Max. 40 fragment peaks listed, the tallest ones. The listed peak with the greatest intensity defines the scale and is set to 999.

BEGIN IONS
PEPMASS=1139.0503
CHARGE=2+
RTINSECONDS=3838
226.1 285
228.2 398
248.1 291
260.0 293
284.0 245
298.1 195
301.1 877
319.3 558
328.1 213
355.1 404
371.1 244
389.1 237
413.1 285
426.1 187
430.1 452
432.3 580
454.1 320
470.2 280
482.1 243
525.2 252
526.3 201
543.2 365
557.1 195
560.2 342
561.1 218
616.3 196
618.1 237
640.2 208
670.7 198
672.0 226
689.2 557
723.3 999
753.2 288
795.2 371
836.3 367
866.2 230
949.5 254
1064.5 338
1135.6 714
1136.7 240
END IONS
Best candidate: NGEESGDPQEVADLIYQLATK
Confidence: very high
Formula: C97H153N25O38 | Mass error: +2.3 ppm | Matched intensity: 60% | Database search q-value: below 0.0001 | Protein match: Uncharacterized oxidoreductase YusZ (yusZ, P37959) | Taxon: Bacillus subtilis | Stretches of unproven order: N1-E3, S5-D7, P8-E10, T20-K21
Labelled peaks: 723.3 (y6) | 301.1 (b3) | 1135.6 (y10) | 432.3 (y4) | 319.3 (y3) | 689.2 (b7) | 430.1 (b4) | 795.2 (y14²⁺) | 836.3 (y7) | 560.2 (y5) | 1064.5 (y9) | 248.1 (y2) | 413.1 (b4-NH3) | 949.5 (y8) | 284.0 (b3-NH3) | 1136.7 (y10 13C) | 618.1 (y11²⁺) | 672.0 (b7-NH3) | 557.1 (b6-NH3)

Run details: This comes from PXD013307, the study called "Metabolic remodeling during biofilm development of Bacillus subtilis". Organism: Bacillus subtilis subsp. subtilis NCIB 3610 = ATCC 6051 = DSM 10. Conditions of this sample: strain: NCIB 3610; material: pellicle biofilm cells; time: 28 h. Cleaved with trypsin. The peptide ions were fragmented by HCD. Low-resolution MS/MS; allow 0.5 m/z on fragment masses.